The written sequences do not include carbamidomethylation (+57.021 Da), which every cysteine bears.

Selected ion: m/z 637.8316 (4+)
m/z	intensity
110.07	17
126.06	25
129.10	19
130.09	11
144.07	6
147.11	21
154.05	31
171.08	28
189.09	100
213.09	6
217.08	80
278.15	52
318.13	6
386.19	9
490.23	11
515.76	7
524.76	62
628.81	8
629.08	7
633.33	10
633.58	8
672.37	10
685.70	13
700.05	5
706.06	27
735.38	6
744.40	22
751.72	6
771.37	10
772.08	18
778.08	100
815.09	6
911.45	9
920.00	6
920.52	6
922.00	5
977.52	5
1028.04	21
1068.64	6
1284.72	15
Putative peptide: SETDTSLIRGLVLDHGARHPDMK, good, 90%
PTMs: none; Elemental formula: C107H178N34O36S; Calculated monoisotopic mass: 2547.2864 Da; Bonds covered: 9 of 22; From protein: T-complex protein 1 subunit zeta (CCT6A, P40227); Location: 200-222; Organism: Homo sapiens; Order not fixed by the main ion series: S1-E2, S6-D14, G16-H19, P20-D21
Assignments: 147.11 -> y1, 278.15 -> y2, 490.23 -> y4, 911.45 -> y8, 524.76 -> y9 2+, 672.37 -> y18 3+, 706.06 -> y19 3+, 744.40 -> y20 3+, 778.08 -> y21 3+, 217.08 -> b2, 318.13 -> b3, 129.10 -> y1-H2O, 130.09 -> y1-NH3, 515.76 -> y9-H2O 2+, 189.09 -> a2, 633.33 -> parent-H2O 4+, 633.58 -> parent-NH3 4+, 213.09 -> internal-PD, 110.07 -> imm(H)

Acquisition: Organism(s): Homo sapiens. Protein digestion was performed with trypsin. Precursor fragmentation: HCD.